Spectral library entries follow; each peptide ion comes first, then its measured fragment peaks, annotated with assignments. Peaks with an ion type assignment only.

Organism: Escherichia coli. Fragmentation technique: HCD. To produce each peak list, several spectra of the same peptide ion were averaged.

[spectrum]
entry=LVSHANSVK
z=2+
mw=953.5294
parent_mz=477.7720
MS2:
101.11;4 <K immonium>
110.07;36 <H immonium>
129.10;71 <y1-H2O>
130.09;32 <y1-NH3>
147.11;46 <y1>
185.16;100 <a2>
197.10;8 <int(SH-CO)>
209.10;4 <int(HA)>
213.16;26 <b2>
225.10;27 <int(SH)>
246.18;7 <y2>
273.12;3 <int(ANS)>
278.13;2 <int(SHA-H2O)>
283.14;2 <int(NSV-H2O)>
296.14;13 <int(SHA)>
301.15;3 <int(NSV)>
324.17;2 <int(VSH)>
328.18;25 <y6++>
333.21;5 <y3>
362.69;5 <y7-H2O++>
371.70;46 <y7++>
421.23;13 <y8++>
447.26;13 <y4>
508.29;5 <b5>
518.29;38 <y5>
655.35;18 <y6>
681.37;3 <a7>
691.35;8 <b7-H2O>
709.36;10 <b7>
724.37;5 <y7-H2O>
725.36;7 <y7-NH3>
742.38;79 <y7>
841.45;10 <y8>
Posterior probability: 99%

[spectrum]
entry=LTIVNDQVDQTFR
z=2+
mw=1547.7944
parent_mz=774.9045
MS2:
101.07;22 <Q immonium>
120.08;52 <F immonium>
158.09;18 <y1-NH3>
175.12;100 <y1>
187.14;86 <a2>
197.13;95 <b2-H2O>
215.14;95 <b2>
305.16;32 <y2-NH3>
310.21;67 <b3-H2O>
322.19;14 <y2>
358.14;16 <int(NDQ)>
423.24;14 <y3>
551.29;68 <y4>
666.32;36 <y5>
765.39;28 <y6>
893.45;47 <y7>
1008.47;35 <y8>
1122.52;87 <y9>
1221.59;58 <y10>
1334.68;15 <y11>
Posterior probability: 99%

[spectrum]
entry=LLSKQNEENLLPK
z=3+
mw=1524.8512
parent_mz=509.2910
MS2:
129.10;100 <y1-H2O>
130.09;11 <y1-NH3>
147.11;27 <y1>
199.18;62 <a2>
226.16;13 <y2-H2O>
227.18;13 <b2>
244.17;94 <y2>
344.19;5 <int(SKQ)>
357.25;9 <y3>
457.28;5 <int(LSKQ)>
584.38;6 <y5>
606.84;8 <y10++>
650.35;22 <y11++>
713.42;7 <y6>
956.51;11 <y8>
1039.52;6 <b9-NH3>
1084.57;11 <y9>
Posterior probability: 99%